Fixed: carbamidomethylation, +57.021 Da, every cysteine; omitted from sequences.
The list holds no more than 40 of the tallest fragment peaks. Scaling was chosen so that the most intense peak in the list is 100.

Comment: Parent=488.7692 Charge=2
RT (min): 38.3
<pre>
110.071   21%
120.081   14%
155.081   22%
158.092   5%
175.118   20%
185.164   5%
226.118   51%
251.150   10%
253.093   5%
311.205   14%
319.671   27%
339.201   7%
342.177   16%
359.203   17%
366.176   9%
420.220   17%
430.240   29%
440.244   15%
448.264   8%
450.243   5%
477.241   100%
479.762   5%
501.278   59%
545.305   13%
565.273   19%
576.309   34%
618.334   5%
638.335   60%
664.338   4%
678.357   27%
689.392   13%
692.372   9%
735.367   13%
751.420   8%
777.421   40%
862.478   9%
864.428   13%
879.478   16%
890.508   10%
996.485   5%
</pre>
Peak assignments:
| m/z | ion |
|---|---|
| 175.118 | y1 +R |
| 359.203 | y3 +PS |
| 430.240 | y4 +A |
| 501.278 | y5 +A |
| 638.335 | y6 +H |
| 319.671 | y6 2+ |
| 751.420 | y7 +L |
| 879.478 | y9 +GA |
| 440.244 | y9 2+ |
| 155.081 | b2 +PG |
| 226.118 | b3 +A |
| 339.201 | b4 +L |
| 618.334 | b7 +HAA |
| 158.092 | y1-NH3 |
| 342.177 | y3-NH3 |
| 311.205 | a4 |
| 479.762 | prec-H2O 2+ |
| 251.150 | internal-LH |
| 110.071 | immonium H |
Likeliest peptide: PGALHAAPSR
Confidence: 0.99
Could also be: none
PTMs: none
Theoretical neutral mass: 975.5250 Da
Bonds covered: 8 of 9
Stretches of unproven order: P8-S9

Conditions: The sample is from Homo sapiens. How were the ions fragmented? By HCD.